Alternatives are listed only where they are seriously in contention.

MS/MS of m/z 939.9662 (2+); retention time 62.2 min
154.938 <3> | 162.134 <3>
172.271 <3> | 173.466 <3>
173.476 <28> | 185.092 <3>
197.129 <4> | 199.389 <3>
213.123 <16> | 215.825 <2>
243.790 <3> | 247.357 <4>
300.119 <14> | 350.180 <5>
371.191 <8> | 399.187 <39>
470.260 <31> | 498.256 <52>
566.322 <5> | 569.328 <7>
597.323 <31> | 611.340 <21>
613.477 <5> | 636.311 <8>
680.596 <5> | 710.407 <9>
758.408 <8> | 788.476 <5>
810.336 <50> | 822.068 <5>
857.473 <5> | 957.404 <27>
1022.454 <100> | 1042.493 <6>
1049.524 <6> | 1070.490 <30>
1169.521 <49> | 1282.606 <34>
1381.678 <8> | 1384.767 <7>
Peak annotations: y2 213.123; y3 350.180; y6 636.311; y10 1022.454; y11 1169.521; y12 1282.606; y13 1381.678; b2 197.129; b4 399.187; b5 498.256; b6 597.323; b7 710.407; b8 857.473; a4 371.191; a5 470.260; a6 569.328; int. PS 185.092; int. PSD 300.119; int. PSDVVI 611.340
Peptide: VPSDVVIFPSSDSQAHPP
Confidence: 99%
Modifications: none; Chemical formula: C84H127N21O28; Calculated monoisotopic mass: 1877.9159 Da; Precursor mass error: +1.0 ppm; Explained intensity: 68%; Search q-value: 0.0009; Protein match: Lysosomal alpha-mannosidase (MAN2B1, O00754); Protein positions: 545-562; Species: Homo sapiens; Observed mass: 1877.918 Da

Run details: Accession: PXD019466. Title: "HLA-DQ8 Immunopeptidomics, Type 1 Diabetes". The sample under study is from Homo sapiens. Recorded for this sample: material: B lymphoblastoid cells (EBV-transformed), HLA-DQ8 immunopurified peptides; extract: anti-HLA-DQ immunoaffinity, acid elution. Digestion: none; peptides measured without protease treatment. Analysis was carried out on Orbitrap Fusion.